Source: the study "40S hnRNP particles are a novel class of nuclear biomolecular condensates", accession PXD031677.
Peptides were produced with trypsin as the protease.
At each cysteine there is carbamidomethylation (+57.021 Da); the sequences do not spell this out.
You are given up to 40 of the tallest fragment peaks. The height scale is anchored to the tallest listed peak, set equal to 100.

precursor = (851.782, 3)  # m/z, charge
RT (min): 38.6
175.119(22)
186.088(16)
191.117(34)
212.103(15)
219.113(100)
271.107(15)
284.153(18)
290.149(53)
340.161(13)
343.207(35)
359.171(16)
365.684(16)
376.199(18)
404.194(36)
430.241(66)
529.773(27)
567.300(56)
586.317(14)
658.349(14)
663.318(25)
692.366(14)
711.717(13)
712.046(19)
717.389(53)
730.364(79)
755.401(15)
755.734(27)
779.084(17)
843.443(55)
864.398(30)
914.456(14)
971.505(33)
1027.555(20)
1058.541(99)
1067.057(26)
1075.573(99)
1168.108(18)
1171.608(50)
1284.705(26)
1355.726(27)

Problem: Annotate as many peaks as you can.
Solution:
| m/z | ion |
|---|---|
| 175.119 | y1 +R |
| 343.207 | y3 +PA |
| 430.241 | y4 +S |
| 567.300 | y5 +H |
| 284.153 | y5++ |
| 730.364 | y6 +Y |
| 365.684 | y6++ |
| 843.443 | y7 +L |
| 971.505 | y8 +Q |
| 1058.541 | y9 +S |
| 529.773 | y9++ |
| 1171.608 | y10 +L |
| 586.317 | y10++ |
| 1284.705 | y11 +L |
| 1355.726 | y12 +A |
| 1075.573 | y19++ |
| 755.401 | y20+++ +N |
| 1168.108 | y21++ +A |
| 779.084 | y21+++ |
| 219.113 | b2 +FA |
| 290.149 | b3 +A |
| 404.194 | b4 +N |
| 1067.057 | y19-NH3++ |
| 191.117 | a2 |
| 376.199 | a4 |
| 186.088 | internal AN |
| 212.103 | internal NP |
| 340.161 | internal PNQ |
| 755.734 | y20+++ iso1 |

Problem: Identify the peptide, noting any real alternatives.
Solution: FAANPNQNKNVALLSQLYHSPAR 0.99